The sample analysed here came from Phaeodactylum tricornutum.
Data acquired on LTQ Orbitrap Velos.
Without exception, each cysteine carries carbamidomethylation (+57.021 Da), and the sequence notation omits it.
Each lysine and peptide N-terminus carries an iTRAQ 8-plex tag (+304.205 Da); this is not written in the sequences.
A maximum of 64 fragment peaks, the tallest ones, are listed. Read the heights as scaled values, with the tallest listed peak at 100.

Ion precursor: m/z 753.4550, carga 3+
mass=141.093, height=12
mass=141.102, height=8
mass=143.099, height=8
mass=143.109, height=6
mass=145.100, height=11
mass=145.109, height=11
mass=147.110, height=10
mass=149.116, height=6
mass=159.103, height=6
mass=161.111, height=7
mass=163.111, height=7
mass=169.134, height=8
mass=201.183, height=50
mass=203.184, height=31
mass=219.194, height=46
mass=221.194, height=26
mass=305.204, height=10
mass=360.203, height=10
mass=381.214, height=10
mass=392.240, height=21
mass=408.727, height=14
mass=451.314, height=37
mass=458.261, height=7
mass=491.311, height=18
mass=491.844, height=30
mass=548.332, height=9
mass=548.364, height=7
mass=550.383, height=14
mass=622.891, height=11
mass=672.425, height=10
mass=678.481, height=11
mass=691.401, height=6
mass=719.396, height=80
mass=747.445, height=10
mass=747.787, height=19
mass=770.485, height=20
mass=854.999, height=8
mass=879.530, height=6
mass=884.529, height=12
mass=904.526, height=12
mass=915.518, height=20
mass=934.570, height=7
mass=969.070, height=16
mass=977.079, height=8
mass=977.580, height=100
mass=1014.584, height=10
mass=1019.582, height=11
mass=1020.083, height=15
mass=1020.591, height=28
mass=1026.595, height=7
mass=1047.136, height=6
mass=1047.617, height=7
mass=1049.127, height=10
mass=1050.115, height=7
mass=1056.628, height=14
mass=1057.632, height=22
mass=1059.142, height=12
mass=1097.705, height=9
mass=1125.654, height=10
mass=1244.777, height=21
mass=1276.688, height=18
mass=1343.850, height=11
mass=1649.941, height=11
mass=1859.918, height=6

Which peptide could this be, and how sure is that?
  SVGGNPVVFDKVK: confident

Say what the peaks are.
b1 = 392.240 | y1 = 451.314 | b2 = 491.311 | y3^2+ = 491.844 | b3 = 548.332 | y2 = 550.383 | y5^2+ = 622.891 | y6^2+ = 672.425 | a5 = 691.401 | b5 = 719.396 | precursor-H2O^3+ = 747.445 | precursor-NH3^3+ = 747.787 | y8^2+ = 770.485 | b11^2+ = 854.999 | y11^2+ = 884.529 | b12^2+ = 904.526 | b7 = 915.518 | b8 = 1014.584 | y4 = 1097.705 | y5 = 1244.777 | b10 = 1276.688 | y6 = 1343.850

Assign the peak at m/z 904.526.
m/z 904.526 represents b12^2+, namely the first 12 residues (SVGGNPVVFDKV), charge 2+.

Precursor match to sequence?
Theoretical m/z = 753.4594, thus error = -5.8 ppm.

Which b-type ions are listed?
b1, b2, b3, b5, b7, b8, b10, b11 and b12.

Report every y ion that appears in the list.
y1, y2, y3, y4, y5, y6, y8 and y11.